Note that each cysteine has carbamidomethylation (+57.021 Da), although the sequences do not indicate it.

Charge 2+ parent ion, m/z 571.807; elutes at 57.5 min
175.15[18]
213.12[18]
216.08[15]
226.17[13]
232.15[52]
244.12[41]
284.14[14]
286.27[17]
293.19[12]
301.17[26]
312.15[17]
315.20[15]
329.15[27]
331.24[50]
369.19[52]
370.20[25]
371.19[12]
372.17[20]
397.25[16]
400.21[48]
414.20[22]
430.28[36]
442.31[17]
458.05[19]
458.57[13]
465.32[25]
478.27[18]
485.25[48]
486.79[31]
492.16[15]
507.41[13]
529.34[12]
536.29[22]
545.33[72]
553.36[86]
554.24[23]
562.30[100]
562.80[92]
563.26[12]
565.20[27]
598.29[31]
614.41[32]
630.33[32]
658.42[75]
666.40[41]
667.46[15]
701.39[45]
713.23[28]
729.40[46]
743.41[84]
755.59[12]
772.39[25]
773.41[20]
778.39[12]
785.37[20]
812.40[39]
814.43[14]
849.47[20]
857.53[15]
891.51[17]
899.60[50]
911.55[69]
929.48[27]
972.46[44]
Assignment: AVDQAIDVVGR
Probability: 99%
Mods: none
Calculated monoisotopic mass: 1141.6091 Da
Intensity explained: 41%
Backbone bonds with an ion: 10 of 10
Protein: WD repeat-containing protein 19 (AB1Y20_000539, A0AB34K5M1)
Location: 1069-1079
Taxon: Prymnesium parvum
Observed mass: 1141.599 Da
Peak labels: y1 (175.15), y2 (232.15), b3 (286.27), y3 (331.24), b4-NH3 (397.25), b4 (414.20), y4 (430.28), b5 (485.25), y9++ (486.79), y10++ (536.29), y5 (545.33), prec-H2O++ (562.80), b6 (598.29), y6 (658.42), b7 (713.23), y7 (729.40), b8 (812.40), y8 (857.53), b9 (911.55), y9 (972.46)

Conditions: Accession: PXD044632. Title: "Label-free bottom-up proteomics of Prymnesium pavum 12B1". The material is from Prymnesium parvum. The sample: strain: 12B1; material: lyophilized cell pellet; extract: tryptic peptides (urea/SDS lysate). Protein digestion was performed with trypsin. The measurements used Orbitrap Fusion as the mass spectrometer and CID for fragmentation. The fragment scans are low resolution (about ±0.5 m/z).